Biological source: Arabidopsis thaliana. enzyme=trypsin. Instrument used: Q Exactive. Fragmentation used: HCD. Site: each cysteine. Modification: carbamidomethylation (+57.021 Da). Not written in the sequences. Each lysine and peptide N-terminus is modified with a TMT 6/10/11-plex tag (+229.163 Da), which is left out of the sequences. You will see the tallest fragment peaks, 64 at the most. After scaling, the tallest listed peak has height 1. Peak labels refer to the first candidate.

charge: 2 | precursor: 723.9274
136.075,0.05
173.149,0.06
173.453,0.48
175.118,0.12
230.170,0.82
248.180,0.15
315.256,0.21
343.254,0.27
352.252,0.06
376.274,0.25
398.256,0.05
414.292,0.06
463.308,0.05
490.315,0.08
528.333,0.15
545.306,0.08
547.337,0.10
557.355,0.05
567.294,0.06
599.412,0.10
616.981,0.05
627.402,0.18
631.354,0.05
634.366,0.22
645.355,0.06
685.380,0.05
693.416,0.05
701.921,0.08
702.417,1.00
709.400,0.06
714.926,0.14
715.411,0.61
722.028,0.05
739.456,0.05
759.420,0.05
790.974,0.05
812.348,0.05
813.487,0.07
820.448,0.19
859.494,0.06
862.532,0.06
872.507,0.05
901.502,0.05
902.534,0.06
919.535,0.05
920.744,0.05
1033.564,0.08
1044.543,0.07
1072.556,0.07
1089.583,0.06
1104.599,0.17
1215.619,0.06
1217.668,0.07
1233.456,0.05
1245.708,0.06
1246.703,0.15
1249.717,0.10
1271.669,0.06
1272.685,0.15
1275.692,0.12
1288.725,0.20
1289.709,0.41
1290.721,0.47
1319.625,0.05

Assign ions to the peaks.
376.274 is y(1)+ +K; 490.315 is y(2)+ +N; 547.337 is y(3)+ +G; 634.366 is y(4)+ +S; 820.448 is y(5)+ +W; 1033.564 is y(7)+ +NV; 1104.599 is y(8)+ +A; 343.254 is b(1)+ +I; 414.292 is b(2)+ +A; 528.333 is b(3)+ +N; 627.402 is b(4)+ +V; 813.487 is b(5)+ +W; 901.502 is y(6)-H2O+; 315.256 is a(1)+; 714.926 is p-H2O++; 715.411 is p-NH3++; 230.170 is whole tag

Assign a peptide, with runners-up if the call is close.
- IANVWSGNK [99%]

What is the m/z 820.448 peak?
m/z 820.448: y(5)+, the last 5 residues (WSGNK), charge 1+.

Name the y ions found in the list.
y1, y2, y3, y4, y5, y7 and y8.

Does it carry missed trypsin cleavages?
None were missed.